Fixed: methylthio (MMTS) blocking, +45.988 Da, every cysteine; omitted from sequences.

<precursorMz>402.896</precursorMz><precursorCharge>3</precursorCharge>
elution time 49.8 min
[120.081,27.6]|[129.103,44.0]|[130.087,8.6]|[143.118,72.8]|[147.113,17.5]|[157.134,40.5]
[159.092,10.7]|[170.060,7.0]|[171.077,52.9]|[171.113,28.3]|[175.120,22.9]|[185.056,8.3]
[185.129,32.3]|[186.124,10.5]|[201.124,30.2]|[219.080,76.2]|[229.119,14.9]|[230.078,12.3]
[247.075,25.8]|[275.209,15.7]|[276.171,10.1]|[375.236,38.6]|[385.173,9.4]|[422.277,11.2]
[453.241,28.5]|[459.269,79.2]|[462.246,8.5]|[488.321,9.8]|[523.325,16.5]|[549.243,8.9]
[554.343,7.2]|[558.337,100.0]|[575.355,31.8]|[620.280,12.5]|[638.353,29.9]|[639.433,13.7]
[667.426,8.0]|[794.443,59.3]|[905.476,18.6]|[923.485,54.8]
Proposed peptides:
- IAVEGVDTFKK, high, 99%
Modified residues: none
Molecular formula: C55H91N13O17
Calculated monoisotopic mass: 1205.6656 Da
Explained intensity: 37%
Bonds covered: 8 of 10
Residues whose order the peaks leave open: I1-A2, G5-V6
Annotated peaks: Imm-F = 120.081; y1-H2O = 129.103; y1-NH3 = 130.087; y1 = 147.113; a2 = 157.134; b2 = 185.129; y2 = 275.209; y3 = 422.277; y8-H2O++ = 453.241; y8++ = 462.246; y4 = 523.325; y5 = 638.353; y7 = 794.443; y8-H2O = 905.476; y8 = 923.485

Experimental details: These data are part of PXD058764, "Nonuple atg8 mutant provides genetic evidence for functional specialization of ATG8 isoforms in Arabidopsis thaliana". The sample was taken from Arabidopsis thaliana. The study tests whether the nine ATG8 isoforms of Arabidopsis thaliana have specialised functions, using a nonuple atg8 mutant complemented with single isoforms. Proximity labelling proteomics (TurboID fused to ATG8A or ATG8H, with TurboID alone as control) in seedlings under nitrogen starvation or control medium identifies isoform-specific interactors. Sample details: strain: Col-0; material: seedlings, 7-day-old; extract: streptavidin pull-down of biotinylated proteins, on-bead trypsin digest. Peptides were generated by digestion with trypsin. The peptide ions were fragmented by HCD; the mass spectrometer was Orbitrap Exploris 480.